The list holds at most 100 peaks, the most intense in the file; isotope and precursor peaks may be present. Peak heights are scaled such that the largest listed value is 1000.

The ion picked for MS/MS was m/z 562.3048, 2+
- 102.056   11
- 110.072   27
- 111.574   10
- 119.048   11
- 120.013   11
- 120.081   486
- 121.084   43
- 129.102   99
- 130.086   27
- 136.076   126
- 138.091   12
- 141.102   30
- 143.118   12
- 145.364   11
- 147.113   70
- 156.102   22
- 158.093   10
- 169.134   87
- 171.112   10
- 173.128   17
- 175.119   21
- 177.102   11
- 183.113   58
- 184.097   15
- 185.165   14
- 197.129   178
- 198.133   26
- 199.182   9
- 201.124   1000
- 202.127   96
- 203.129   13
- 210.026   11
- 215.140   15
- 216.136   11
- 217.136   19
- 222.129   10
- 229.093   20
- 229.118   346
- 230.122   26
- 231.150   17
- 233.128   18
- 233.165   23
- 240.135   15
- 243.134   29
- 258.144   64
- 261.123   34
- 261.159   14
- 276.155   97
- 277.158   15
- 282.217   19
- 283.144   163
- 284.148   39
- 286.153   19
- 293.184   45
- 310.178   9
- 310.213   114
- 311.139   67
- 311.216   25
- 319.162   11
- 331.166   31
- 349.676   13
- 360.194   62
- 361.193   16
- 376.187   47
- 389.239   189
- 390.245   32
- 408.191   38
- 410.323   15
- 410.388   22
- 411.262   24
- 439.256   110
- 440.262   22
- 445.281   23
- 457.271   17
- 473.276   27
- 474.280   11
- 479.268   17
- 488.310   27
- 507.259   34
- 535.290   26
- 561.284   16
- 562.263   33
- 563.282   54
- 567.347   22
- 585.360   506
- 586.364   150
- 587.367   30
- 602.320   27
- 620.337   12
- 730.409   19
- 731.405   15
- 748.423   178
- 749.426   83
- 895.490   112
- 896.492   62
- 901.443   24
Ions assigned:
y1	147.113
y2	276.155
y3	389.239
y4	488.310
y5	585.360
y5^2	293.184
y6	748.423
y7	895.490
b2	229.118
b3	376.187
y1-18	129.102
y1-17	130.086
y2-18	258.144
y5-18	567.347
y6-18	730.409
a2	201.124
int(PV-28)	169.134
int(PV)	197.129
int(IE-28)	215.140
int(YP-28)	233.128
int(LF-28)	233.165
int(IE)	243.134
int(YP)	261.123
int(LF)	261.159
int(FY-28)	283.144
int(PVI)	310.213
int(FY)	311.139
int(YPV)	360.194
int(FYP)	408.191
int(PVIE)	439.256
int(YPVI)	473.276
int(FYPV)	507.259
imm E	102.056
imm F	120.081
imm Y	136.076
imm F+i	121.084
int(PV)+i	198.133
a2+i	202.127
a2+2i	203.129
b2+i	230.122
y2+i	277.158
int(FY-28)+i	284.148
int(PVI)+i	311.216
y3+i	390.245
int(PVIE)+i	440.262
int(YPVI)+i	474.280
y5+i	586.364
y5+2i	587.367
y6+i	749.426
y7+i	896.492
Call: DLFYPVIEK
Confidence: near certain, 99%
Mods: none
Intensity explained: 86%
Backbone bonds with an ion: 7 of 8

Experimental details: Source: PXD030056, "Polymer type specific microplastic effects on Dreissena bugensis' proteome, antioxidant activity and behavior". The sample was sourced from Dreissena rostriformis bugensis. The sample: material: digestive gland. The proteins underwent trypsin digestion. The mass spectrometer was Q Exactive HF-X.